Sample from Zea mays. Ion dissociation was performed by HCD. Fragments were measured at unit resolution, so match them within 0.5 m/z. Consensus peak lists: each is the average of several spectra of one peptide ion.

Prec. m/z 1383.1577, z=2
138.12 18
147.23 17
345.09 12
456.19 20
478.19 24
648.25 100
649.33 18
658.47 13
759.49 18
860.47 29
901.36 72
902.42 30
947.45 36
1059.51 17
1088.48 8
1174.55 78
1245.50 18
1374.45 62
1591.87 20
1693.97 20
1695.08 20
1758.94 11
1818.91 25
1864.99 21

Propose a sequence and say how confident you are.
LRGEAMQDASDAANSAMVSVIGLDSEK
Certainty: 0.99

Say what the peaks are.
y6 = 648.25; b11 = 1174.55; b8 = 901.36; p-H2O++ = 1374.45; y9 = 947.45; b8 M+1 = 902.42; y8 = 860.47; b18 = 1818.91; y4 = 478.19; y19 = 1864.99; y16 = 1591.87; b4 = 456.19; y6 M+1 = 649.33; b15++ = 759.49; b12 = 1245.50; y1 = 147.23; b10 = 1059.51; b6 = 658.47; y3-H2O = 345.09; b22++ = 1088.48

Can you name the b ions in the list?
b4, b6, b8, b10, b11, b12, b15, b18 and b22.

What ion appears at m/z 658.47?
m/z 658.47 is due to b6, that is, the first 6 residues (LRGEAM), charge 1+.